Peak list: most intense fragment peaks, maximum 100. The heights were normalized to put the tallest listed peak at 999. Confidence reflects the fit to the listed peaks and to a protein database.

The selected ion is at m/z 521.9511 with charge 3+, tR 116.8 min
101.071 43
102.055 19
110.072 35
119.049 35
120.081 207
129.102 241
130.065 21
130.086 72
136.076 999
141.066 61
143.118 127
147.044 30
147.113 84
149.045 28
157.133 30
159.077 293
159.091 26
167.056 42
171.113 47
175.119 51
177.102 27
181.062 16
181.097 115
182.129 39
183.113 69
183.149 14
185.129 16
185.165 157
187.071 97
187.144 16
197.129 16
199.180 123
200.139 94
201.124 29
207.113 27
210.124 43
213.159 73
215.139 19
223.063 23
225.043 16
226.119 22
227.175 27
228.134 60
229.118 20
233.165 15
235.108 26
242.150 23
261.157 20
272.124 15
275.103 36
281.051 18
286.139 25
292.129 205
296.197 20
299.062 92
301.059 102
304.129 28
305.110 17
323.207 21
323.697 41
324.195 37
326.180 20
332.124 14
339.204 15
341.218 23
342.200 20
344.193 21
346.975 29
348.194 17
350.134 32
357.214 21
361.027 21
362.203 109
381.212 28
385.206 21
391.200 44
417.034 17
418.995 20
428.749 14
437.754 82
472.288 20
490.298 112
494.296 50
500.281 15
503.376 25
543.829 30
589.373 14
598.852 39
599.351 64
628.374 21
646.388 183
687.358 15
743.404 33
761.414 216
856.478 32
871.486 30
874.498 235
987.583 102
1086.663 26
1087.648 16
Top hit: DAYQVILDGVKGGTK
Estimated probability: 99%
Mods: none; Mass error: +0.7 ppm; Intensity explained: 69%; Cleavages seen: 11 of 14; From protein: Apoptosis inhibitor 5 (API5, Q9BZZ5); Location: 26-40; Organism: Homo sapiens; Measured neutral mass: 1562.831 Da; Order not fixed by the main ion series: D1-A2, G12-T14
Peak assignments:
  101.071 imm Q
  129.102 y1-H2O
  130.086 y1-NH3
  136.076 imm Y
  147.113 y1
  159.077 a2
  185.165 int VI-CO
  187.071 b2
  199.180 int IL-CO
  200.139 int QV-CO
  201.124 int LD-CO
  207.113 int AY-CO
  213.159 int VI
  227.175 int IL
  228.134 int QV
  229.118 int LD
  235.108 int AY
  272.124 int DGV
  286.139 int LDG
  292.129 int YQ
  323.697 y7(2+)
  332.124 b3-H2O
  341.218 int QVI
  342.200 int ILD
  344.193 y4-H2O
  350.134 b3
  362.203 y4
  381.212 y8(2+)
  385.206 int LDGV
  391.200 int YQV
  428.749 y9-H2O(2+)
  437.754 y9(2+)
  472.288 y5-H2O
  490.298 y5
  494.296 y10(2+)
  543.829 y11(2+)
  589.373 y6
  598.852 y12-H2O(2+)
  599.351 y12-NH3(2+)
  628.374 y7-H2O
  646.388 y7
  743.404 y8-H2O
  761.414 y8
  874.498 y9
  987.583 y10

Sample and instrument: Biological source: Homo sapiens. Digest: trypsin. The fragments were produced by HCD.